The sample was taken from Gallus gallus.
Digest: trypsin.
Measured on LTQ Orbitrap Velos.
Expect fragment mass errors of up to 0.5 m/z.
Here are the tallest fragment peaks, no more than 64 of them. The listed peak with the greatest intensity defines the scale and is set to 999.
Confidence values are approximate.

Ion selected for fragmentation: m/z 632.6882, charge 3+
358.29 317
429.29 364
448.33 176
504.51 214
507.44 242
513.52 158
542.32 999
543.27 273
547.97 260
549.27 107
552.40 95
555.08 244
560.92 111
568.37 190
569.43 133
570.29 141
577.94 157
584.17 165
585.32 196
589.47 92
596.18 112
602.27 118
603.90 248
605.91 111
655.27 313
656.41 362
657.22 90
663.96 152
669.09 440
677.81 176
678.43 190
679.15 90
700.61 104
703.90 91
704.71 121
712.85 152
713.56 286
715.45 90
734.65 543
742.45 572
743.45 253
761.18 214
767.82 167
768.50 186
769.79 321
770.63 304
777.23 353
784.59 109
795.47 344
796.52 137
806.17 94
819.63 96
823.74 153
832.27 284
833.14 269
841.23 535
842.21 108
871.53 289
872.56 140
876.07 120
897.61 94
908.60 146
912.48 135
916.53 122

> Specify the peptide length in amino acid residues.
It contains 17 residues.

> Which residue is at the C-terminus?
Lysine (K).

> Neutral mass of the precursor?
The m/z less the proton mass (1.00728), all multiplied by 3, is 1895.043 Da.

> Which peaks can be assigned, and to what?
358.29 is y3 | 429.29 is y4 | 513.52 is b9(2+) | 542.32 is y5 | 543.27 is y5 13C | 577.94 is b10(2+) | 585.32 is b5 | 655.27 is y6 | 656.41 is y12(2+) | 669.09 is b12-18(2+) | 677.81 is b12(2+) | 734.65 is b13(2+) | 742.45 is y7 | 743.45 is y7 13C | 769.79 is b14(2+) | 777.23 is y14(2+) | 841.23 is y15(2+) | 871.53 is y8 | 872.56 is y8 13C | 912.48 is b8

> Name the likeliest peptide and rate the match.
{"TNQQLKAQLESIIAPNK": "99%"}